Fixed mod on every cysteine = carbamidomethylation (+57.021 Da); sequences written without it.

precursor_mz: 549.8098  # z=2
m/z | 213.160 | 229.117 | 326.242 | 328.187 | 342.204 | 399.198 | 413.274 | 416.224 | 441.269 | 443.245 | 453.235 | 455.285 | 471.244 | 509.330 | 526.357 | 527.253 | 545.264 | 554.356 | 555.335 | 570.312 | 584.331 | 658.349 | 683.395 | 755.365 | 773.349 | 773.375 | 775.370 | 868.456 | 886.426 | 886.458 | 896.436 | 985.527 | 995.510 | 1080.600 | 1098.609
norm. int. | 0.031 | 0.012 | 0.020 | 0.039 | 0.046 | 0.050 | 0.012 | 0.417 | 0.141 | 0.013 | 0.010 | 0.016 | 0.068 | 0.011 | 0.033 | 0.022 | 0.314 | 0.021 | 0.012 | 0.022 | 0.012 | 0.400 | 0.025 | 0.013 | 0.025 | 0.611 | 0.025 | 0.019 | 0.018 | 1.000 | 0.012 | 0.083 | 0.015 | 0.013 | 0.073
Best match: LVLDIEPGSR
Match probability: 0.99
Modified residues: none
Chemical formula: C48H83N13O16
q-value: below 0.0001
Protein's organism: Akkermansia muciniphila
Neutral mass: 1097.605 Da
Order not shown by the fragments: P7-R10
Fragment annotation: {"416.224": "y4", "545.264": "y5", "658.349": "y6", "773.375": "y7", "886.458": "y8", "985.527": "y9", "213.160": "b2", "326.242": "b3", "441.269": "b4", "554.356": "b5", "683.395": "b6", "399.198": "y4-NH3", "527.253": "y5-H2O", "755.365": "y7-H2O", "868.456": "y8-H2O", "413.274": "a4", "526.357": "a5", "1098.609": "parent", "229.117": "internal-LD", "328.187": "internal-VLD", "342.204": "internal-LDI", "471.244": "internal-LDIE"}

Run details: Organism of origin: Akkermansia muciniphila ATCC BAA-835. Conditions of this sample: strain: ATCC BAA-835; treatment: monoculture; medium: BHI base medium; material: cell pellet; time: 24 h. The digesting enzyme was trypsin. Spectra from timsTOF Pro.